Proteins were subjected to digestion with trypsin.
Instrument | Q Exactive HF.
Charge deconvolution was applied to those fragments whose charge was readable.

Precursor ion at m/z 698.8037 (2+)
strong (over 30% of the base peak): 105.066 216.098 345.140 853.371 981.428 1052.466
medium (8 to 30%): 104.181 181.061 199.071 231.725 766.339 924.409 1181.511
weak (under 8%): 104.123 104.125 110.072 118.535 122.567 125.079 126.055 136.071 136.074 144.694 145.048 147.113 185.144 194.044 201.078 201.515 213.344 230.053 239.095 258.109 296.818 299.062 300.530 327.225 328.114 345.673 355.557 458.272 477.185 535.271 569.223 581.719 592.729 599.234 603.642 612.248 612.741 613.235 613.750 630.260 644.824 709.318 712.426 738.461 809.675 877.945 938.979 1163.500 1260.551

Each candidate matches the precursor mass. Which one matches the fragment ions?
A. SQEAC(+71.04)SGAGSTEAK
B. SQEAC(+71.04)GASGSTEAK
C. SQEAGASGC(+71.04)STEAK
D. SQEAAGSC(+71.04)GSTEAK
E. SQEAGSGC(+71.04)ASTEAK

Choice C, SQEAGASGC(+71.04)STEAK.

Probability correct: 90%
Labelled peaks:
147.113 → y_1
199.071 → b_2-NH3
216.098 → b_2
258.109 → int QE
328.114 → b_3-NH3
345.140 → b_3
535.271 → y_5
709.318 → y_6
766.339 → y_7
853.371 → y_8
924.409 → y_9
981.428 → y_10
1052.466 → y_11
1163.500 → y_12-H2O
1181.511 → y_12